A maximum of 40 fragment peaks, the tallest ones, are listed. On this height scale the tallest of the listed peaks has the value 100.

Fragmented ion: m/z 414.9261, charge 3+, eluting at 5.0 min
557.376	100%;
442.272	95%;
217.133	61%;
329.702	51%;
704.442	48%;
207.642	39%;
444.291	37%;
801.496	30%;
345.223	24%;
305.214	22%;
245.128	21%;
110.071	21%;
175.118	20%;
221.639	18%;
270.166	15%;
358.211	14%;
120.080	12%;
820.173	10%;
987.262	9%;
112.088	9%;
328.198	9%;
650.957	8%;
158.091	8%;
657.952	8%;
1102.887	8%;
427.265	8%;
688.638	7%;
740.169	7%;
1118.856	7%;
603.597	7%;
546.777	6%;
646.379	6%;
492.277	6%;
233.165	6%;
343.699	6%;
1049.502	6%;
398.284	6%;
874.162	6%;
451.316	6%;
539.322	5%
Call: [TMTpro]-HPFLVGLR
P(correct): 0.99
Could also be: nothing close
Formula: C53[13C]7H96N14[15N]2O12 | Calculated monoisotopic mass: 1241.7569 Da | Explained intensity: 72% | Bond coverage: 6 of 7 | Protein match: Serine/threonine-protein kinase Sgk2 (SGK2, Q9HBY8) | Residues: 93-100 | Precursor neutral mass: 1241.756 Da
Fragment ions:
imm H	110.071
imm F	120.080
y1-17	158.091
y1	175.118
PF-28 internal	217.133
b1^2	221.639
PF internal	245.128
b2^2	270.166
cleaved tag	305.214
y3-17	328.198
b3^2	343.699
y3	345.223
PFL internal	358.211
y4-17	427.265
b1	442.272
y4	444.291
b2	539.322
y5	557.376
y6	704.442
y7	801.496

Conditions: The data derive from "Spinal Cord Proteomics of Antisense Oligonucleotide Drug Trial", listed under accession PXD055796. This sample is of Homo sapiens origin. Sample conditions: run type: fraction series; material: spinal cord tissue; extract: high-pH reversed-phase peptide fraction; fraction: 28. enzyme=trypsin. Spectra were recorded on Orbitrap Astral using HCD fragmentation.